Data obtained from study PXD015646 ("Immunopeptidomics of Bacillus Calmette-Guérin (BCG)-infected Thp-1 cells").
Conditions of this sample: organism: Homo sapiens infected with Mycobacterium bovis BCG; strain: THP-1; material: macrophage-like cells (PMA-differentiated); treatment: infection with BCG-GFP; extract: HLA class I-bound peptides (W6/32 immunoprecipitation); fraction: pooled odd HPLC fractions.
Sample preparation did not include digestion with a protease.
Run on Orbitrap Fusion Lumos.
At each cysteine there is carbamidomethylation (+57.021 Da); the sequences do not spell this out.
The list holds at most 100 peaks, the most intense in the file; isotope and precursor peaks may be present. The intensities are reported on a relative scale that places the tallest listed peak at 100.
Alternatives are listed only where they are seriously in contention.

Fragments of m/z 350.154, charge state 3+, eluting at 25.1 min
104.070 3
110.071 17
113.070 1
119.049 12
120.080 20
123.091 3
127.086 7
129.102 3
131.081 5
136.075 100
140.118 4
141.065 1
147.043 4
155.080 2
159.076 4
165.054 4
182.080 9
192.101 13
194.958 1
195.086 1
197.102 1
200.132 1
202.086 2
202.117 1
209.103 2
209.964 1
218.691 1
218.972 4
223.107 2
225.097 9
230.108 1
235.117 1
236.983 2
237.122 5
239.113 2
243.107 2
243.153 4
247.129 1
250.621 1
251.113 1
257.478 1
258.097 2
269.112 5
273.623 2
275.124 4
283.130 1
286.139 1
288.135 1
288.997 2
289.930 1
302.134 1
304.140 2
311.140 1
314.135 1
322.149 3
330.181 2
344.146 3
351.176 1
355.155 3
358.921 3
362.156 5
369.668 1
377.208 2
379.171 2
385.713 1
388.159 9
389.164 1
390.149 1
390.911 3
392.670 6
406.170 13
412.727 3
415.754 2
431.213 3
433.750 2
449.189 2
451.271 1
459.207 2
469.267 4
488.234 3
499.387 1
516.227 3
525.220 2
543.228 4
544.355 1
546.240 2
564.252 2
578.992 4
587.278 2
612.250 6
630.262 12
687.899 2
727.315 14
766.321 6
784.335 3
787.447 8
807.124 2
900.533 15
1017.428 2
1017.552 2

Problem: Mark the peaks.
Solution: 182.080 y(1) +Y; 269.112 y(2) +S; 406.170 y(3) +H; 543.228 y(4) +H; 630.262 y(5) +S; 727.315 y(6) +P; 243.107 y(6)^3; 784.335 y(7) +G; 392.670 y(7)^2; 322.149 b(6)^2; 388.159 y(3)-H2O; 525.220 y(4)-H2O; 612.250 y(5)-H2O; 355.155 y(6)-H2O^2; 766.321 y(7)-H2O; 237.122 a(2); 344.146 precursor-H2O^3; 127.086 int GP-CO; 131.081 int TG-CO; 141.065 int TG-H2O; 155.080 int GP; 159.076 int TG; 197.102 int SH-CO; 225.097 int SH; 247.129 int HH-CO; 275.124 int HH; 362.156 int SHH; 379.171 int GPSH; 449.189 int SHHS; 459.207 int PSHH; 546.240 int PSHHS; 110.071 imm(H); 136.075 imm(Y); 389.164 y(3)-H2O M+1

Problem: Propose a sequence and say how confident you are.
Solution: YTGPSHHSY (confidence 99%)